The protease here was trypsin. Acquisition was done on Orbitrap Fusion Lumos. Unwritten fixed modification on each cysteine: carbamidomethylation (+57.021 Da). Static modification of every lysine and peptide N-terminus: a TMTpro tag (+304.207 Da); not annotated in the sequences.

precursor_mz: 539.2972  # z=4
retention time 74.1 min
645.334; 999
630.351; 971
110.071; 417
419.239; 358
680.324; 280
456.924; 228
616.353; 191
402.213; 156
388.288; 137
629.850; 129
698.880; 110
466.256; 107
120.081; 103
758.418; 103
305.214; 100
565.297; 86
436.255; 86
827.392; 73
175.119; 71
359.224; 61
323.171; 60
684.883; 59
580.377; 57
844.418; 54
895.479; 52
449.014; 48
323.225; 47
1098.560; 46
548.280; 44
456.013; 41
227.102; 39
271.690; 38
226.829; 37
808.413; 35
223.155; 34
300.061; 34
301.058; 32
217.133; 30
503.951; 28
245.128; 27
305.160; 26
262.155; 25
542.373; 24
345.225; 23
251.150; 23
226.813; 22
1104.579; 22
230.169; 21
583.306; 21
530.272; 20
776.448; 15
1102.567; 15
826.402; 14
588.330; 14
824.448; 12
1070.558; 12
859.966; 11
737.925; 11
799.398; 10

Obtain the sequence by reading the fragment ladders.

The uncharged mass of the precursor at m/z 539.2972 (4+) is 2153.160 Da.

y series (read from the C-terminus; start 19.018, water plus a proton):
y1 175.119: +156.101 = R
y3 419.239: +244.120 = perhaps F + P, or L/I + M (order unknown)
y4 548.280: +129.041 = E
y5 645.334: +97.054 = P
y6 758.418: +113.084 = L/I
y7 895.479: +137.061 = H
From the last y ion up to MH+: 1258.69 = a gap, not read here

b series, N-terminal residue first, counted from a proton (1.007):
b1 436.255: +435.248 = M with the terminal +304.21
b2 565.297: +129.042 = E
b3 680.324: +115.027 = maybe D
b4 827.392: +147.068 = F

From b 827.392, y 895.479 and the neutral mass: 432.30 = K(+304.21)

That gives ME<gap 115.027>FKHLPE<gap 244.120>R; these steps do not settle the rest. Leu and Ile weigh the same, so both are written L.

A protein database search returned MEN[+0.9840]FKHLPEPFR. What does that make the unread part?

Gap 115.027 -> N[+0.9840] (115.027)
Gap 244.120 -> PF (244.121)
Calculated mass 2153.159 Da; observed 2153.160 Da.

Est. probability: 0.99
Interpreted peaks:
m/z 175.119: y1
m/z 419.239: y3
m/z 548.280: y4
m/z 645.334: y5
m/z 323.171: y5++
m/z 758.418: y6
m/z 895.479: y7
m/z 737.925: y9++
m/z 859.966: y11++
m/z 436.255: b1
m/z 565.297: b2
m/z 680.324: b3
m/z 827.392: b4
m/z 630.351: b5++
m/z 698.880: b6++
m/z 466.256: b6+++
m/z 503.951: b7+++
m/z 305.160: y2-NH3
m/z 402.213: y3-NH3
m/z 530.272: y4-H2O
m/z 799.398: a4
m/z 217.133: internal-PF-CO
m/z 223.155: internal-HL-CO
m/z 227.102: internal-PE
m/z 245.128: internal-PF
m/z 251.150: internal-HL
m/z 580.377: internal-FK
m/z 824.448: internal-EN[+0.9840]FK
m/z 110.071: imm. H
m/z 120.081: imm. F
m/z 305.214: tag ion